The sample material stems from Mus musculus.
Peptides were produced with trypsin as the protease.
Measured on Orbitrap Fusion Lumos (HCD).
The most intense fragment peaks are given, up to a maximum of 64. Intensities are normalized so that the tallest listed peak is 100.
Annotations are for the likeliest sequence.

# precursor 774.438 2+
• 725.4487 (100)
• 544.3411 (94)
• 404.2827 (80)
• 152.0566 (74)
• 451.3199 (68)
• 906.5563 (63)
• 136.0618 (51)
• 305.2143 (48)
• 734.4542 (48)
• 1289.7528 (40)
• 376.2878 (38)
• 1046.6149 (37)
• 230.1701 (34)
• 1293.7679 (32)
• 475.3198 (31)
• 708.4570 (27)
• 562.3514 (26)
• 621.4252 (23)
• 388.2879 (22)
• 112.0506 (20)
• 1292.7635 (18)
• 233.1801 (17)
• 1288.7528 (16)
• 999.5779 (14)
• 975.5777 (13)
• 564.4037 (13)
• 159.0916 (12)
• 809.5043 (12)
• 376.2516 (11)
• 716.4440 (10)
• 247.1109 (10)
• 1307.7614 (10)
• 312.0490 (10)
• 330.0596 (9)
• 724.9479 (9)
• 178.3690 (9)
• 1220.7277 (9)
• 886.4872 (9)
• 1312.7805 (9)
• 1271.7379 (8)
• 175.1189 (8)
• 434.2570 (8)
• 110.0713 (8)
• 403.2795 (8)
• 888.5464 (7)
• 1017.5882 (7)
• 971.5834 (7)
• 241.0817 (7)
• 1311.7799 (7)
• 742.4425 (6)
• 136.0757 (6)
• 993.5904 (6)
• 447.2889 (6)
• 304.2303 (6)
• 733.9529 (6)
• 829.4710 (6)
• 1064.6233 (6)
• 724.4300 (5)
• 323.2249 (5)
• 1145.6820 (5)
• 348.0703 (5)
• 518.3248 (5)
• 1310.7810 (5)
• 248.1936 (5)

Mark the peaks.
- 451.3199: y1
- 564.4037: y2
- 621.4252: y3
- 708.4570: y4
- 809.5043: y5
- 906.5563: y6
- 404.2827: b1
- 475.3198: b2
- 888.5464: y6-H2O
- 975.5777: y7-H3PO4
- 1046.6149: y8-H3PO4
- 544.3411: b3-H3PO4
- 742.4425: b5-H3PO4
- 829.4710: b6-H3PO4
- 886.4872: b7-H3PO4
- 999.5779: b8-H3PO4
- 376.2878: a1
- 725.4487: precursor-H3PO4++
- 305.2143: cleaved tag

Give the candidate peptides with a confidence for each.
[TMTpro]-VAS[Phospho]PTSGLK[TMTpro] - 99%

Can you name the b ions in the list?
b1 and b2.

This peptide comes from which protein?
Insulin receptor substrate 2 (Irs2, P81122), residues 1087 to 1095.

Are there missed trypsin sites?
Missed sites: 0.

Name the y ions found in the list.
y1, y2, y3, y4, y5 and y6.